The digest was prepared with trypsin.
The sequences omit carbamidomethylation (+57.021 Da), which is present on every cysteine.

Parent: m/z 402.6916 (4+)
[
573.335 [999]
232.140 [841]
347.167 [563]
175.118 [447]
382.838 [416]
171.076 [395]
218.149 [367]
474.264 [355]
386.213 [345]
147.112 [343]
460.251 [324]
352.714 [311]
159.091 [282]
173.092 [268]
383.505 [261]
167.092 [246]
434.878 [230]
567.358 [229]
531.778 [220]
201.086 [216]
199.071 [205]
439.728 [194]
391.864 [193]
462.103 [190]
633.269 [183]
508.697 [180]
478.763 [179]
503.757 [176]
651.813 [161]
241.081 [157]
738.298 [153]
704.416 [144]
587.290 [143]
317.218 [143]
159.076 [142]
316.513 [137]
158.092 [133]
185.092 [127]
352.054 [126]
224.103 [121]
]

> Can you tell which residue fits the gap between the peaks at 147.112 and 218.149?
Measured gap 71.037 versus residue mass 71.037: a match to alanine (A).

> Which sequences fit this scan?
ESAEEDGWHHLVAK - 0.99

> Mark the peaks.
147.112 y1
159.091 imm. W
199.071 b2-H2O
218.149 y2
316.513 y8+++
317.218 y3
352.714 y6++
474.264 y8++
531.778 y9++
567.358 y5
587.290 y10-H2O++
651.813 y11-H2O++
704.416 y6